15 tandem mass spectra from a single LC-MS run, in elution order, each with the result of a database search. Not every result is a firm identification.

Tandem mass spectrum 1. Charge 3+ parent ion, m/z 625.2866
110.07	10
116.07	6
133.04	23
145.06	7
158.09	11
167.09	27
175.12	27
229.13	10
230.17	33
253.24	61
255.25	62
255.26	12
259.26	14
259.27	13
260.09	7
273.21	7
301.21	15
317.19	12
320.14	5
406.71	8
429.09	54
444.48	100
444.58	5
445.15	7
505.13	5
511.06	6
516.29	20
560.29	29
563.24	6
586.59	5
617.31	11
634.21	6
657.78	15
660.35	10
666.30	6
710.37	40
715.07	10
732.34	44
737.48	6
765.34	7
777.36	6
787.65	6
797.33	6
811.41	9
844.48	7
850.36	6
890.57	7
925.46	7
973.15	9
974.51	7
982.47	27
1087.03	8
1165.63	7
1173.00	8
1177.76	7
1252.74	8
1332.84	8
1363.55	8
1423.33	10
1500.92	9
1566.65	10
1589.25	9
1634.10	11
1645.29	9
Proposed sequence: (tmt)-ASGDGDC(cam)GNTH(cam)AQAAR
Confidence: probable, 90%
Peak annotations:
732.34	b(6)
710.37	y(6)
230.17	cleaved tag
560.29	b(4)
175.12	y(1)
982.47	y(9)
133.04	imm C(cam)
516.29	y(5)
301.21	b(1)
657.78	y(12)^2
317.19	y(3)
158.09	y(1)-NH3
617.31	b(5)
110.07	imm H
229.13	y(2)-NH3
811.41	y(7)
260.09	SGD internal
273.21	a(1)
925.46	y(8)
850.36	b(15)^2
563.24	y(10)-NH3^2

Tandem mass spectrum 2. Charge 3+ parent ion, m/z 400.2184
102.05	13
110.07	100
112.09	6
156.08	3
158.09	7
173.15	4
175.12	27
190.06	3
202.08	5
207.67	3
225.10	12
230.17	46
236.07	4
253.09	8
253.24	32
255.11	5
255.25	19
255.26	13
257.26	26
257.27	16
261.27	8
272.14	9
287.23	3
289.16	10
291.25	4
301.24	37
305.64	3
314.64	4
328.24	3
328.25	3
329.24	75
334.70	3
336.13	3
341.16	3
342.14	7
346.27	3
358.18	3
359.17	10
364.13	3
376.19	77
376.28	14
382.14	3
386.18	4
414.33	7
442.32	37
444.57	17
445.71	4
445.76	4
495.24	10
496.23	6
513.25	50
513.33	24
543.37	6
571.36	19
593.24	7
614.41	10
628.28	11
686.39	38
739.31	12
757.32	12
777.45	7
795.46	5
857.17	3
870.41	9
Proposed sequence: (tmt)-VIEDHSNR
Confidence: confident, 99%
Peak annotations:
110.07	imm H
376.19	y(3)
329.24	b(1)
513.25	y(4)
230.17	cleaved tag
686.39	b(4)
301.24	a(1)
442.32	b(2)
175.12	y(1)
571.36	b(3)
102.05	imm E
739.31	y(6)-H2O
757.32	y(6)
225.10	HS internal
628.28	y(5)
495.24	y(4)-H2O
289.16	y(2)
359.17	y(3)-NH3
272.14	y(2)-NH3
870.41	y(7)
253.09	DH internal
158.09	y(1)-NH3
414.33	a(2)
543.37	a(3)
496.23	y(4)-NH3
112.09	imm R-NH3
202.08	SN internal
314.64	y(5)^2
382.14	EDH internal
358.18	y(3)-H2O
305.64	y(5)-H2O^2
364.13	EDH-H2O internal

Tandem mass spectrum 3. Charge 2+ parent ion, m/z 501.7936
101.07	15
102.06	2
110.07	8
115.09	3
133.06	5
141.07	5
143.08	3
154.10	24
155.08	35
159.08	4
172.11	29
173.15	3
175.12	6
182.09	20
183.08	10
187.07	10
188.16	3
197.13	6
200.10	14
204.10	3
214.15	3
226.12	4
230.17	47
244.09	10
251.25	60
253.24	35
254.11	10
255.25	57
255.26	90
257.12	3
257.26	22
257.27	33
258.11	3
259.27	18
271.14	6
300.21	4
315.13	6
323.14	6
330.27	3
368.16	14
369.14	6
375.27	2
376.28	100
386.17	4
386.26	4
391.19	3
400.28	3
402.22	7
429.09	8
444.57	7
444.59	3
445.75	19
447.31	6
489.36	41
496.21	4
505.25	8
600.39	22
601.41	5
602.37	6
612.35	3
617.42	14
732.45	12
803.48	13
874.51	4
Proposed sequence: QAADQIK(tmt)
Confidence: confident, 99%
Peak annotations:
376.28	y(1)
230.17	cleaved tag
489.36	y(2)
172.11	a(2)
600.39	y(3)-NH3
182.09	b(2)-H2O
101.07	a(1)
200.10	b(2)
617.42	y(3)
368.16	b(4)-H2O
803.48	y(5)
732.45	y(4)
183.08	b(2)-NH3
254.11	b(3)-NH3
315.13	ADQ internal
271.14	b(3)
369.14	b(4)-NH3
496.21	b(5)-H2O
386.17	b(4)
874.51	y(6)
258.11	AAD internal

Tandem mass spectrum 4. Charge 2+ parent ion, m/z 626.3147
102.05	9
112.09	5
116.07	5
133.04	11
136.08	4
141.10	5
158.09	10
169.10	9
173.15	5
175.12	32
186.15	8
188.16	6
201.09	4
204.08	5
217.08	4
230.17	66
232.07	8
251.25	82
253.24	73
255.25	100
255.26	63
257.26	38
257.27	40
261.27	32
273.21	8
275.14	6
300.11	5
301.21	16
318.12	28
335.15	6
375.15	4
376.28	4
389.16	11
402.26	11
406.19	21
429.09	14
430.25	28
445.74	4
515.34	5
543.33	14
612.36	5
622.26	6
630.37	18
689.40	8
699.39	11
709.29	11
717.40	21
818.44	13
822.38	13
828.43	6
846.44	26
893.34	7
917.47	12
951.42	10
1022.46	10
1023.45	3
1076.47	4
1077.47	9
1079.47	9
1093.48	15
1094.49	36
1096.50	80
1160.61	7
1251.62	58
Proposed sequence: (tmt)-AELSSEAC(cam)R
Confidence: confident, 99%
Peak annotations:
230.17	cleaved tag
1251.62	parent
175.12	y(1)
318.12	y(2)-NH3
430.25	b(2)
846.44	b(6)
406.19	y(3)
717.40	b(5)
630.37	b(4)
301.21	b(1)
543.33	b(3)
818.44	a(6)
822.38	y(7)
917.47	b(7)
699.39	b(5)-H2O
389.16	y(3)-NH3
402.26	a(2)
133.04	imm C(cam)
709.29	y(6)
951.42	y(8)
158.09	y(1)-NH3
102.05	imm E
273.21	a(1)
689.40	a(5)
622.26	y(5)
335.15	y(2)
828.43	b(6)-H2O
112.09	imm R-NH3
515.34	a(3)
612.36	b(4)-H2O
375.15	SSEA internal

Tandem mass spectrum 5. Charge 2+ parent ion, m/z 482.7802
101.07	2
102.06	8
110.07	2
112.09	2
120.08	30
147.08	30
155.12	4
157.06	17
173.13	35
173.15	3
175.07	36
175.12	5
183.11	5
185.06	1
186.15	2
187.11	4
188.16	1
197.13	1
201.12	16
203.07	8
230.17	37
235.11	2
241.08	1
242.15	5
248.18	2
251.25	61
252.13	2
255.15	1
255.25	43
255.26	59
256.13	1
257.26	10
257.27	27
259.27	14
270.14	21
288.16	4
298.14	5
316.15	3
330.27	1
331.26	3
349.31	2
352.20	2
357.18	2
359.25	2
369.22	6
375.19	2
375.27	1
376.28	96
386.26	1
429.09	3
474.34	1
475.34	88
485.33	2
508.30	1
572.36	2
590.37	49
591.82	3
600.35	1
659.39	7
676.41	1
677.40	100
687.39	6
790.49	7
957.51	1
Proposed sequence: SSLSDVK(tmt)
Confidence: confident, 98%
Peak annotations:
677.40	y(4)
376.28	y(1)
475.34	y(2)
590.37	y(3)
230.17	cleaved tag
175.07	b(2)
173.13	SL-CO internal
147.08	a(2)
270.14	b(3)-H2O
157.06	b(2)-H2O
201.12	SL internal
203.07	SD internal
659.39	y(4)-H2O
790.49	y(5)
298.14	LSD-H2O internal
183.11	SL-H2O internal
288.16	b(3)
316.15	LSD internal
572.36	y(3)-H2O
357.18	b(4)-H2O
359.25	y(1)-NH3
375.19	b(4)
185.06	SD-H2O internal

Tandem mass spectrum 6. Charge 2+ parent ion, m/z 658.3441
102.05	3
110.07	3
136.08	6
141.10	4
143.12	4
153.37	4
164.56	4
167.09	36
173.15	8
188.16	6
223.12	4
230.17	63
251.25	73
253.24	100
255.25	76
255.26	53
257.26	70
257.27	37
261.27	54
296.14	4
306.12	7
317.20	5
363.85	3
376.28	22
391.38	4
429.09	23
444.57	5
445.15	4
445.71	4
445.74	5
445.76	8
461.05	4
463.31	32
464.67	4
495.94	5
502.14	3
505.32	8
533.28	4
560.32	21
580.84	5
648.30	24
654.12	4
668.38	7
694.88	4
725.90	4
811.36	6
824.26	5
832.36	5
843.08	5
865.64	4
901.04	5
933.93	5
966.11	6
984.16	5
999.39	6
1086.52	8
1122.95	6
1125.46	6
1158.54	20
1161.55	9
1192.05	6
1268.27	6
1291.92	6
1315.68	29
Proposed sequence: (tmt)-SSEDYEK(tmt)
Confidence: possible, 45%
Peak annotations:
230.17	cleaved tag
1315.68	parent
648.30	b(4)
376.28	y(1)
505.32	y(2)
668.38	y(3)
811.36	b(5)
136.08	imm Y
317.20	b(1)
533.28	b(3)
102.05	imm E

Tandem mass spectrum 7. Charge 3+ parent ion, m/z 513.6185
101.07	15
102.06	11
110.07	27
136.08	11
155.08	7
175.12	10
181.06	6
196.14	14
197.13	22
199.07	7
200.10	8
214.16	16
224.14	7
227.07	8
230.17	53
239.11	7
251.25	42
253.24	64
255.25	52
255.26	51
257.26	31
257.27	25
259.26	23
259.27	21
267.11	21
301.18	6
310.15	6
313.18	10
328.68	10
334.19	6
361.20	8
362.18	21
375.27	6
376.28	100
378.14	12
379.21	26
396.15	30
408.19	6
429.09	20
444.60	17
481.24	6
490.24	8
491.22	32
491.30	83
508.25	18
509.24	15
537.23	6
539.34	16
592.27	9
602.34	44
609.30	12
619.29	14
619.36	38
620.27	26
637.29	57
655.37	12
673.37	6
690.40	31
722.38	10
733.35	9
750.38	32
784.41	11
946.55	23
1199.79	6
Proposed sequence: QLHEELVAQDK(tmt)
Confidence: confident, 99%
Peak annotations:
376.28	y(1)
491.30	y(2)
637.29	b(5)
230.17	cleaved tag
602.34	y(3)-NH3
619.36	y(3)
750.38	b(6)
491.22	b(4)-NH3
690.40	y(4)
396.15	HEE internal
110.07	imm H
620.27	b(5)-NH3
379.21	b(3)
362.18	b(3)-NH3
267.11	HE internal
508.25	b(4)
214.16	a(2)
509.24	LHEE internal
101.07	a(1)
619.29	b(5)-H2O
378.14	HEE-H2O internal
609.30	a(5)
102.06	imm E
722.38	a(6)
733.35	b(6)-NH3
361.20	b(3)-H2O
490.24	b(4)-H2O
200.10	AQ internal
224.14	b(2)-H2O
239.11	HE-CO internal
301.18	y(3)-H2O^2
310.15	b(5)-H2O^2
673.37	y(4)-NH3

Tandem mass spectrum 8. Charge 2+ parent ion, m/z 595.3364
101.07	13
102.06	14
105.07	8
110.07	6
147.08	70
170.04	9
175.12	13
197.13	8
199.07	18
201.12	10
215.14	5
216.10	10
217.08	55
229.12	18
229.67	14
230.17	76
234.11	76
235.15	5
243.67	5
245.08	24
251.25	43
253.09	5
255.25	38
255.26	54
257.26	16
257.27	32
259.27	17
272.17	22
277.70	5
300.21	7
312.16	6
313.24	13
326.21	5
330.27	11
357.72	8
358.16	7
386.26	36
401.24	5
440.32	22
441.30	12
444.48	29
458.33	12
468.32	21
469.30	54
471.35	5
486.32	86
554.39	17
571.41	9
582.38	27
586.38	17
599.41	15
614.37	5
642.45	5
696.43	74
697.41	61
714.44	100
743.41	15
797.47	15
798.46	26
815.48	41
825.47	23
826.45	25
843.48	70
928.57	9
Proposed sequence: QK(tmt)IDEISQ
Confidence: confident, 99%
Peak annotations:
714.44	b(4)
486.32	b(2)
234.11	y(2)
230.17	cleaved tag
696.43	b(4)-H2O
843.48	b(5)
147.08	y(1)
697.41	b(4)-NH3
217.08	y(2)-NH3
469.30	b(2)-NH3
815.48	a(5)
582.38	b(3)-NH3
826.45	b(5)-NH3
245.08	DE internal
825.47	b(5)-H2O
468.32	b(2)-H2O
229.12	ID internal
586.38	K(tmt)ID internal
599.41	b(3)
102.06	imm E
101.07	a(1)
458.33	a(2)
216.10	y(2)-H2O
201.12	IS internal
571.41	a(3)
357.72	b(4)^2
358.16	IDE internal
471.35	K(tmt)I internal

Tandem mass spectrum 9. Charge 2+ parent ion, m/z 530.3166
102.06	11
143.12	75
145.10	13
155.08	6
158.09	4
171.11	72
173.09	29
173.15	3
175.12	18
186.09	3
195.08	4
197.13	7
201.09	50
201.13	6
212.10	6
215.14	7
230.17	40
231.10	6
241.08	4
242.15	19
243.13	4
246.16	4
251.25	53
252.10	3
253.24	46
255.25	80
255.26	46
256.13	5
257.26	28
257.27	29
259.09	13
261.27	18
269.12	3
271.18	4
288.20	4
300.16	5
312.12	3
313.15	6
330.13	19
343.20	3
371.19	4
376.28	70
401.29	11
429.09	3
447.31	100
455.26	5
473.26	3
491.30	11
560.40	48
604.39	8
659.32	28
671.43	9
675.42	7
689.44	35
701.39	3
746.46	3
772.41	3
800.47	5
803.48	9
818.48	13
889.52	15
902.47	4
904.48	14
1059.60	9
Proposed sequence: AVAEELAK(tmt)
Confidence: confident, 99%
Peak annotations:
447.31	y(2)
143.12	a(2)
171.11	b(2)
376.28	y(1)
560.40	y(3)
230.17	cleaved tag
689.44	y(4)
330.13	AEE internal
242.15	b(3)
889.52	y(6)
818.48	y(5)
102.06	imm E
671.43	y(4)-H2O
300.16	VAE internal
800.47	y(5)-H2O
371.19	b(4)
312.12	AEE-H2O internal
343.20	a(4)

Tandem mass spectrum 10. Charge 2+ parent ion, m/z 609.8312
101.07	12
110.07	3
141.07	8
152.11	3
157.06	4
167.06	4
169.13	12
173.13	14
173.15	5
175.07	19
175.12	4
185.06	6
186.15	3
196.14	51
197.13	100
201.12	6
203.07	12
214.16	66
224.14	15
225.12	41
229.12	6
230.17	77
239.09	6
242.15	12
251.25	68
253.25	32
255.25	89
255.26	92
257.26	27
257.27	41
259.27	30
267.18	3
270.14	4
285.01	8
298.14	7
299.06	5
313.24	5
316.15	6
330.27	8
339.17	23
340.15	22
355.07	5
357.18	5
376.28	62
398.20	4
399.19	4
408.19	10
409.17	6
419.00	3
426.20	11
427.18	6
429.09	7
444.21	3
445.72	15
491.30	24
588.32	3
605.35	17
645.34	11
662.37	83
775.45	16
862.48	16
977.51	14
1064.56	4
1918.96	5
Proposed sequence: QLDSLGNDK(tmt)
Confidence: confident, 99%
Peak annotations:
662.37	y(4)
230.17	cleaved tag
214.16	a(2)
376.28	y(1)
225.12	b(2)-NH3
491.30	y(2)
339.17	b(3)-H2O
340.15	b(3)-NH3
605.35	y(3)
862.48	y(6)
775.45	y(5)
224.14	b(2)-H2O
977.51	y(7)
101.07	a(1)
242.15	b(2)
645.34	y(4)-NH3
426.20	b(4)-H2O
298.14	LDS-H2O internal
427.18	b(4)-NH3
316.15	LDS internal
357.18	b(3)
588.32	y(3)-NH3
444.21	b(4)

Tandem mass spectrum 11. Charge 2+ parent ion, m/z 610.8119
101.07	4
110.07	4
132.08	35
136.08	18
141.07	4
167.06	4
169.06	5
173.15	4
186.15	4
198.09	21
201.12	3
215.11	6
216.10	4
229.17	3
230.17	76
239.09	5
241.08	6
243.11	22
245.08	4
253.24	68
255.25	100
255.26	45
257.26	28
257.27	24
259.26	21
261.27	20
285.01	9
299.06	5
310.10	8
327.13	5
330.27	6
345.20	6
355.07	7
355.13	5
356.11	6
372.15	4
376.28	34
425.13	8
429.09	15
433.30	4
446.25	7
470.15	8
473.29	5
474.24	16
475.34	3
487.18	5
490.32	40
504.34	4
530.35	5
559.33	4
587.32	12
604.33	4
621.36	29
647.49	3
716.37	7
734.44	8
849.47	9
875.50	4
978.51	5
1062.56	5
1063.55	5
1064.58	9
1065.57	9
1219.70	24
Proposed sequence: QNEDMINK(tmt)
Confidence: likely, 80%
Other contenders: QNEDIMNK(tmt), unlikely, 15%
These differ by one swap of neighbours.
Peak annotations (top candidate):
230.17	cleaved tag
490.32	y(2)
376.28	y(1)
243.11	b(2)
849.47	y(5)
734.44	y(4)
470.15	b(4)-NH3
215.11	a(2)
355.13	b(3)-NH3
473.29	y(2)-NH3
978.51	y(6)
487.18	b(4)
372.15	b(3)
101.07	a(1)

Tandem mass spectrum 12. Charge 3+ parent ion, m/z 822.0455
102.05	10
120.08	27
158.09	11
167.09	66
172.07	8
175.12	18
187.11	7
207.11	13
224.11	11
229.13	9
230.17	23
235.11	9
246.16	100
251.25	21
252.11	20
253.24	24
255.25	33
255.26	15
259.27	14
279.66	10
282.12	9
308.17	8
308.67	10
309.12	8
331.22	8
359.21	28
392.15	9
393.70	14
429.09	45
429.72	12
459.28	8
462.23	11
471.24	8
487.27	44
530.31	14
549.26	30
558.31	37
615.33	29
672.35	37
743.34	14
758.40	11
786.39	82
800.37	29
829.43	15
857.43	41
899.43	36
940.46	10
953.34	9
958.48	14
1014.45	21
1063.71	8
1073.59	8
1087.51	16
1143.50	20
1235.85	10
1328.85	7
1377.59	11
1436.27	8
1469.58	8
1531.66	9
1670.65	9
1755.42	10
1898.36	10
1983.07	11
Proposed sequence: (tmt)-EQAGGNATESFEDVGH(cam)STDAR
Confidence: probable, 90%
Peak annotations:
246.16	y(2)
786.39	b(6)
487.27	b(2)
857.43	b(7)
672.35	b(5)
558.31	b(3)
899.43	y(8)
549.26	y(5)
800.37	y(7)
615.33	b(4)
359.21	b(1)
120.08	imm F
230.17	cleaved tag
1014.45	y(9)
1143.50	y(10)
252.11	GH(cam) internal
175.12	y(1)
1087.51	b(9)
829.43	a(7)
958.48	b(8)
530.31	a(3)
743.34	y(6)
207.11	SF-CO internal
758.40	a(6)
462.23	y(4)
1377.59	y(12)
158.09	y(1)-NH3
224.11	GH(cam)-CO internal
940.46	b(8)-H2O
102.05	imm E
282.12	H(cam)S internal
392.15	FED internal
235.11	SF internal
229.13	y(2)-NH3
459.28	a(2)
331.22	a(1)
172.07	GN internal

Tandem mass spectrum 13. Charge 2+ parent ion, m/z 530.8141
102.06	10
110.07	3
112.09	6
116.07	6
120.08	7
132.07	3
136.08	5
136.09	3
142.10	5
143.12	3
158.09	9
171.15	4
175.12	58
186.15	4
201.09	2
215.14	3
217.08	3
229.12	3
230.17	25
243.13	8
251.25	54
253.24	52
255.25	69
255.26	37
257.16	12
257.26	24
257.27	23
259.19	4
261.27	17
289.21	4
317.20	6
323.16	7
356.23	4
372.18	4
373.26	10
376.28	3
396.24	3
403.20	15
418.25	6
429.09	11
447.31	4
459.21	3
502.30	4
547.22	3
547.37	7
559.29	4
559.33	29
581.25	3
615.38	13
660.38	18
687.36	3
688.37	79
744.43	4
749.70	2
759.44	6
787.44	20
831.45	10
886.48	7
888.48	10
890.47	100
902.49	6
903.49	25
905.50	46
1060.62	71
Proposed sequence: (tmt)-SELEVVR
Confidence: confident, 99%
Peak annotations:
688.37	b(4)
1060.62	parent
175.12	y(1)
559.33	b(3)
230.17	cleaved tag
787.44	b(5)
660.38	a(4)
615.38	y(5)
257.16	y(2)-NH3
102.06	imm E
373.26	y(3)
158.09	y(1)-NH3
112.09	imm R-NH3
418.25	a(2)
317.20	b(1)
759.44	a(5)
744.43	y(6)
502.30	y(4)
372.18	ELE internal
289.21	a(1)
356.23	y(3)-NH3

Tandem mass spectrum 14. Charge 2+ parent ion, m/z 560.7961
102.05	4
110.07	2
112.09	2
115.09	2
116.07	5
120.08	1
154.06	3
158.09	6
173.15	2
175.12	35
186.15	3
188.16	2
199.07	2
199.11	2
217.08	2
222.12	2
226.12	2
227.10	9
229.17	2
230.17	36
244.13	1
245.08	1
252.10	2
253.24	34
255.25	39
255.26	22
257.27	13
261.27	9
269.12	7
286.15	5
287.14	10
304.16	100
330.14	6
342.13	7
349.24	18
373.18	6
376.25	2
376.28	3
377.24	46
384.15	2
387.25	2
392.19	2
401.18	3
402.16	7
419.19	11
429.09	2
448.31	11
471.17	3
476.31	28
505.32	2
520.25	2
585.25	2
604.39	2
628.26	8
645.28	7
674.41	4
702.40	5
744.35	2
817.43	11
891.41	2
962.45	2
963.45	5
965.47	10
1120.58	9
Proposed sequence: (tmt)-FVPEN(deam)ER
Confidence: confident, 99%
Peak annotations:
304.16	y(2)
377.24	b(1)
230.17	cleaved tag
175.12	y(1)
476.31	b(2)
349.24	a(1)
419.19	y(3)
817.43	b(5)
448.31	a(2)
287.14	y(2)-NH3
1120.58	parent
227.10	PE internal
628.26	y(5)-NH3
645.28	y(5)
342.13	PEN(deam) internal
402.16	y(3)-NH3
158.09	y(1)-NH3
286.15	y(2)-H2O
702.40	b(4)
674.41	a(4)
102.05	imm E
471.17	PEN(deam)E internal
401.18	y(3)-H2O
199.11	PE-CO internal
112.09	imm R-NH3
217.08	EN(deam)-CO internal
744.35	y(6)
245.08	EN(deam) internal
120.08	imm F

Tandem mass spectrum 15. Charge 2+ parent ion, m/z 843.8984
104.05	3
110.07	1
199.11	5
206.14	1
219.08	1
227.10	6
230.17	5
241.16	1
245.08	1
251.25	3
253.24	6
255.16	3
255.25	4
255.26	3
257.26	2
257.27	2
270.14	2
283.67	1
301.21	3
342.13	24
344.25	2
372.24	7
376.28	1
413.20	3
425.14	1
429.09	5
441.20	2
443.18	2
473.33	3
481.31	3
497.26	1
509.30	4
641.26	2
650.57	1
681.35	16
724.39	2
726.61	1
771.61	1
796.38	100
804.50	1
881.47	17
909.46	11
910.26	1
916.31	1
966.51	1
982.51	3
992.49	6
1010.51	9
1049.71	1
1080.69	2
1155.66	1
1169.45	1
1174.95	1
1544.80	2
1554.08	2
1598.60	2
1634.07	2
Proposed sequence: (tmt)-AAHGDDITPEDVMS
Confidence: confident, 99%
Peak annotations:
796.38	b(6)
342.13	PED internal
881.47	a(7)
681.35	b(5)
909.46	b(7)
1010.51	b(8)
372.24	b(2)
992.49	b(8)-H2O
227.10	PE internal
230.17	cleaved tag
199.11	TP internal
509.30	b(3)
481.31	a(3)
982.51	a(8)
104.05	imm M
301.21	b(1)
443.18	TPED internal
441.20	PEDV internal
344.25	a(2)
425.14	HGDD internal
245.08	ED internal
219.08	y(2)-H2O
110.07	imm H

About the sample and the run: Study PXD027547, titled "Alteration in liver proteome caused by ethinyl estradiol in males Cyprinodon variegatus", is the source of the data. Organism of origin: Cyprinodon variegatus. Liver proteins extracted in urea/thiourea/CHAPS by sonication, acetone precipitated, trypsin digested, TMT10-plex labelled, pooled, high-pH reversed-phase fractionated into 8 fractions; nanoLC (EASY-nLC) ESI-MS/MS on LTQ Orbitrap Elite. Recorded for this sample: run type: fraction series; material: liver; sex: male; TMT mix: 5 ethinyl estradiol 100 ng/L pools and 5 solvent control (DMSO) pools; time: 7 days exposure. Protease: trypsin. Instrument for these spectra: LTQ Orbitrap Elite.